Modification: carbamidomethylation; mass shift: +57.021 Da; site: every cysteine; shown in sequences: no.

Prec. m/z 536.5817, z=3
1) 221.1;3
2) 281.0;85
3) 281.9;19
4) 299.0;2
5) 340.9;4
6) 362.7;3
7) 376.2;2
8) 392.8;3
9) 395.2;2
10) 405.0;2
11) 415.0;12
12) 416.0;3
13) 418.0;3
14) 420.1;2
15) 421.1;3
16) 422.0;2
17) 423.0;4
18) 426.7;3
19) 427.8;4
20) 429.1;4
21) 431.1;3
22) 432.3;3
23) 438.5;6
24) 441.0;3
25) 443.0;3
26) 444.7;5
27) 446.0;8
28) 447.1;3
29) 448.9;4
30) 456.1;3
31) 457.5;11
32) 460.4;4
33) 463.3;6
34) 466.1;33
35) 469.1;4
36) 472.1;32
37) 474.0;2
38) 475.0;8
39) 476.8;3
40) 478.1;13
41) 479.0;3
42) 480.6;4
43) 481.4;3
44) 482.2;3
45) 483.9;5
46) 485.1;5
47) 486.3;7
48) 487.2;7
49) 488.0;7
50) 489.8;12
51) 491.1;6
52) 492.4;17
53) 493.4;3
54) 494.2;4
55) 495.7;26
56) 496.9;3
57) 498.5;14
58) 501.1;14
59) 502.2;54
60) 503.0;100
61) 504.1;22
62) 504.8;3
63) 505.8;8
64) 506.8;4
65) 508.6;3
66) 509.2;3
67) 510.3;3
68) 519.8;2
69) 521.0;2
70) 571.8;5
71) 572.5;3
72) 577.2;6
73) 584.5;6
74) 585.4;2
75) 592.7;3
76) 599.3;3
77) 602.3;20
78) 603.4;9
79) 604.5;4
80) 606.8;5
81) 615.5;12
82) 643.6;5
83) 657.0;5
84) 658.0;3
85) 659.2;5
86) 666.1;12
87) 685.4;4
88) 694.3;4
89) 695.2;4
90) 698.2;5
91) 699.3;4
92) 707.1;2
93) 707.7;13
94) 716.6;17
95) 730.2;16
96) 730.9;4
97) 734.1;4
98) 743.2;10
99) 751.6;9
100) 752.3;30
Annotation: y5 at 466.1, y13+++ at 498.5, b7++ at 446.0, b8++ +D at 503.0, b10++ +HS at 615.5, b11++ +T at 666.1, b12++ +T at 716.6, b12+++ at 478.1, b13++ +A at 752.3
What it could be:
* DFRKVEDDHSTTAS	99%
Elemental formula: C66H102N20O27
Monoisotopic mass: 1606.7223 Da
Error: +0.6 ppm
Share of listed intensity explained: 26%
Bonds covered: 8 of 13
Neutral mass: 1606.723 Da

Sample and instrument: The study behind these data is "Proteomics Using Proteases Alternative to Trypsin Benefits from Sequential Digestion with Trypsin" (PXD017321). Sample: Schizosaccharomyces pombe OY26. Recorded for this sample: strain: oy26; material: whole cell lysate; extract: in-gel digest with AspN. The proteins had been digested by Asp-N. The measurements used LTQ Orbitrap Elite as the mass spectrometer and CID for fragmentation. Fragment masses are of low resolution, good to about 0.5 m/z.